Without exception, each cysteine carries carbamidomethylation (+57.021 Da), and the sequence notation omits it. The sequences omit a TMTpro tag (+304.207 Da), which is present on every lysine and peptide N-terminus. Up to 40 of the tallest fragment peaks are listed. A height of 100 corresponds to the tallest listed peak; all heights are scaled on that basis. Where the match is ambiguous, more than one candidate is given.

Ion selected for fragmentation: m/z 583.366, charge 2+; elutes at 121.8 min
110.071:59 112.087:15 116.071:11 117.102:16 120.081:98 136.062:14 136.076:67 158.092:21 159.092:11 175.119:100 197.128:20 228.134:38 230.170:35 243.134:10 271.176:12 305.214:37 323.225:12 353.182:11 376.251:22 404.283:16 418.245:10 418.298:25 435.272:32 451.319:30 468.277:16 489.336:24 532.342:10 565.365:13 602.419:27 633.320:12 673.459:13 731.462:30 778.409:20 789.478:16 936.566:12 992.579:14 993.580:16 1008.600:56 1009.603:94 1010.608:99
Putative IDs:
  ALIEFIR (prob. 0.85)
  ALLEFLR (prob. 0.10)
Calculated monoisotopic mass: 1164.7191 Da
Observed mass: 1164.717 Da
Annotation (first sequence): 175.119 [y1+] | 435.272 [y3+] | 376.251 [b1+] | 489.336 [b2+] | 602.419 [b3+] | 731.462 [b4+] | 158.092 [y1-NH3+] | 271.176 [y2-NH3+] | 418.245 [y3-NH3+] | 112.087 [R-NH3 immonium] | 120.081 [F immonium] | 305.214 [cleaved tag]

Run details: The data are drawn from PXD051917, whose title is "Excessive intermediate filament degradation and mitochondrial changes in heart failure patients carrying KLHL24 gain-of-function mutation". Organism(s): Homo sapiens. Cleaved with trypsin. The instrument in this experiment was Orbitrap Exploris 480; ions were fragmented by HCD.